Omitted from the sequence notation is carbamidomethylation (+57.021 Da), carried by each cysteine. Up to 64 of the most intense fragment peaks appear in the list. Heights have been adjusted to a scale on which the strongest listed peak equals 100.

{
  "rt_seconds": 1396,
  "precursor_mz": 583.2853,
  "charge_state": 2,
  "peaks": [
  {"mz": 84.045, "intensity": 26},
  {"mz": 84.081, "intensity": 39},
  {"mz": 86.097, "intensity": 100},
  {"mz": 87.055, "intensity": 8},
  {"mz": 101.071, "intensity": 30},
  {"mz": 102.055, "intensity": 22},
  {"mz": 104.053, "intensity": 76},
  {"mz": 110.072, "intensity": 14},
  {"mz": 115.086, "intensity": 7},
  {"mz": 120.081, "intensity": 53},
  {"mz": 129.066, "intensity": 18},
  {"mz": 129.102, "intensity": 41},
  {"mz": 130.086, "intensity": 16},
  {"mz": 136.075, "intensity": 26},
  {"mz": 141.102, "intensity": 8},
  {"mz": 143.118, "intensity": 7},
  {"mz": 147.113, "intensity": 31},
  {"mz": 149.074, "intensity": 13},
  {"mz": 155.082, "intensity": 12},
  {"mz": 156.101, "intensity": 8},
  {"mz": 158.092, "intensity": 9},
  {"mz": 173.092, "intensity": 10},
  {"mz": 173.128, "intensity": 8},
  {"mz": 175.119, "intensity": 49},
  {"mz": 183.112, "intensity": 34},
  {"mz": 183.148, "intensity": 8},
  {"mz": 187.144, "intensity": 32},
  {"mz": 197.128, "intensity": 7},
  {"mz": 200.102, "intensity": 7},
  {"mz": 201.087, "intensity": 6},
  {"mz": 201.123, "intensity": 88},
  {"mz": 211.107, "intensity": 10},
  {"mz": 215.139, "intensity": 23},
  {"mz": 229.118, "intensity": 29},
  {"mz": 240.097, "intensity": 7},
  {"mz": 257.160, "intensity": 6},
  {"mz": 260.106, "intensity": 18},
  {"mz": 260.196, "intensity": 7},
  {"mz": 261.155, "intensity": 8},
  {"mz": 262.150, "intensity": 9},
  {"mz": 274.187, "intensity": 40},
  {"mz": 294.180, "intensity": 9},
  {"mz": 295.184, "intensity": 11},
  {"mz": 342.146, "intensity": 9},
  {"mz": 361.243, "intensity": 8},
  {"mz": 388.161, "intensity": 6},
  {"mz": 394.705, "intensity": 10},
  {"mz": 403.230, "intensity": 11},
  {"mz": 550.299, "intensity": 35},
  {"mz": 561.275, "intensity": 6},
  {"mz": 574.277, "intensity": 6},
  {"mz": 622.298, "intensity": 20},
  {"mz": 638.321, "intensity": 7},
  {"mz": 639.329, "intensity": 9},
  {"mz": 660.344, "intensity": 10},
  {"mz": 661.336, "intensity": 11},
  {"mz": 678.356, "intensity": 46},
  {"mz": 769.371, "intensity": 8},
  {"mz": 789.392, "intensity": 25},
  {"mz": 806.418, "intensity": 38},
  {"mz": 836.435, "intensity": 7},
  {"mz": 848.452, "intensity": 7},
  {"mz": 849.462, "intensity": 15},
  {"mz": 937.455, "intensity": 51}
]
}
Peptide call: EVMQQFEVR - 99%
Mods: none | Precursor error: -3.2 ppm | Bond coverage: 7 of 8 | Precursor neutral mass: 1164.556 Da
Ion assignments: 175.119 [y_1+]; 274.187 [y_2+]; 403.230 [y_3+]; 550.299 [y_4+]; 678.356 [y_5+]; 806.418 [y_6+]; 937.455 [y_7+]; 229.118 [b_2+]; 158.092 [y_1-NH3+]; 257.160 [y_2-NH3+]; 660.344 [y_5-H2O+]; 661.336 [y_5-NH3+]; 789.392 [y_6-NH3+]; 394.705 [y_6-H2O++]; 211.107 [b_2-H2O+]; 342.146 [b_3-H2O+]; 102.055 [a_1+]; 201.123 [a_2+]; 574.277 [precursor-H2O++]; 260.106 [internal MQ]; 84.045 [imm(E-H2O)]; 101.071 [imm(Q)]; 104.053 [imm(M)]; 120.081 [imm(F)]

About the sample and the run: The origin of the sample is Plasmodium falciparum 3D7. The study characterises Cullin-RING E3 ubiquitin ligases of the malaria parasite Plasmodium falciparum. Proteins were cut into peptides with trypsin. For these measurements the instrument was Q Exactive HF and fragmentation was done by HCD.